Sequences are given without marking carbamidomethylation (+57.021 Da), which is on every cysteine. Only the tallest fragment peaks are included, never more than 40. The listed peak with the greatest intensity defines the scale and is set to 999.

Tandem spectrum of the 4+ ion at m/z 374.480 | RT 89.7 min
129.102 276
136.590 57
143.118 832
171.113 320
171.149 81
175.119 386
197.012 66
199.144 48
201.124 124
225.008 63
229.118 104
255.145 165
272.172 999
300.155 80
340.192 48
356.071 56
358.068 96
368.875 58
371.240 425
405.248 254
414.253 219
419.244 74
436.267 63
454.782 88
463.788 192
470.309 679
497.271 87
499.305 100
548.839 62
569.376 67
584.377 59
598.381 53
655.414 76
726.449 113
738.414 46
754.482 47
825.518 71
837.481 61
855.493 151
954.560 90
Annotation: y1 (175.12) | y2 (272.17) | y2^2 (136.59) | y3 (371.24) | y4 (470.31) | y5 (569.38) | y11^2 (598.38) | b2 (171.11) | b3 (300.16) | y2-NH3 (255.15) | y8-NH3^2 (454.78) | a2 (143.12) | int. VV-CO (171.15) | int. VV (199.14) | int. VE-CO (201.12) | int. VE (229.12)
Assignment: AVEAAKKDLVVVPR
Confidence: 0.99
Modifications: none; Backbone bonds with an ion: 7 of 13; Protein: Small ribosomal subunit protein uS5 (rpsE, P66578); Protein positions: 63-76; Species: Staphylococcus aureus; Order not fixed by the main ion series: A1-V2, A4-L9

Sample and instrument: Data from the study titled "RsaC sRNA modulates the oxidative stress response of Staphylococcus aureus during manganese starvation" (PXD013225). The material is from Staphylococcus aureus. The sample: material: cytoplasmic proteins; method: label-free nanoLC-MS/MS. Digested with trypsin.